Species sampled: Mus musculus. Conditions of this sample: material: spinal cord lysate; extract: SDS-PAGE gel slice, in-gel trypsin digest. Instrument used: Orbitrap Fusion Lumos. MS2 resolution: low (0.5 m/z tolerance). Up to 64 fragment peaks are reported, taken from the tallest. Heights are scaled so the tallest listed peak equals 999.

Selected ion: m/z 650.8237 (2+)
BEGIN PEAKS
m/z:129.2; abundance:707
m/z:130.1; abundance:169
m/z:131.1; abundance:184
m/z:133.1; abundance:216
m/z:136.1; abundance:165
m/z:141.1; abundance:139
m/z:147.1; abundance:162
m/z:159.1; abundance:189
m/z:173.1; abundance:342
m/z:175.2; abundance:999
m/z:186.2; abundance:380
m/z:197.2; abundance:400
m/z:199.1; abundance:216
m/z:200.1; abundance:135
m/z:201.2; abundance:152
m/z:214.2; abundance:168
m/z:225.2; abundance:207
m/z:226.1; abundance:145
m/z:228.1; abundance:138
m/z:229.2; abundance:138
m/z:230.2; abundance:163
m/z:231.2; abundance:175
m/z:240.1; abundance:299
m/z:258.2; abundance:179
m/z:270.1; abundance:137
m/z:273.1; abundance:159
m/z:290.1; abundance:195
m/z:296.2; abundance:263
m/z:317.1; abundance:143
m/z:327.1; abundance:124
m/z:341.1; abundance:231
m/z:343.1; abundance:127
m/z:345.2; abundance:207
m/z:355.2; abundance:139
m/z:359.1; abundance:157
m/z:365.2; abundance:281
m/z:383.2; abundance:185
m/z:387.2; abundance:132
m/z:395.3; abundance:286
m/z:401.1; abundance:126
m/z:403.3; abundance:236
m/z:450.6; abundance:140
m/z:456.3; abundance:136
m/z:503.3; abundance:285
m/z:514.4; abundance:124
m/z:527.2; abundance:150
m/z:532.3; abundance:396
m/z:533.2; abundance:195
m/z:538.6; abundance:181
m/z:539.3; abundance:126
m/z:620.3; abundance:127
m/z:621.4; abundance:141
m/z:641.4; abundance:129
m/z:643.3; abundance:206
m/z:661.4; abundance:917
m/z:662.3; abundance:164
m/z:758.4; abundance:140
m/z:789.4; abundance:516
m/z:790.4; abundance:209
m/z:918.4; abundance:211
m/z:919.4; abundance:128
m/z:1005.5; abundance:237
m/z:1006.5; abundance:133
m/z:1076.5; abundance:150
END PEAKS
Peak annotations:
mz,ion
175.2,y1 +R
290.1,y2 +D
403.3,y3 +I
532.3,y4 +E
661.4,y5 +E
789.4,y6 +K
395.3,y6++
918.4,y7 +E
1005.5,y8 +S
503.3,y8++
1076.5,y9 +A
225.2,b2 +(-nh3)-QI
296.2,b3 +A
383.2,b4 +S
273.1,y2-NH3
365.2,b4-H2O
197.2,a2
355.2,a4
662.3,y5 13C
790.4,y6 13C
919.4,y7 13C
1006.5,y8 13C
Plausible peptides:
#1 (-nh3)-QIASEKEEIDR: high, 99%
Modified residues: ammonia loss on the N-terminus; Elemental formula: C54H89N15O22; Share of listed intensity explained: 46%; Bonds covered: 9 of 10; From protein: RalA-binding protein 1 (Ralbp1, Q62172); Location: 506-516; Neutral mass: 1299.633 Da; Order not fixed by the main ion series: Q1-I2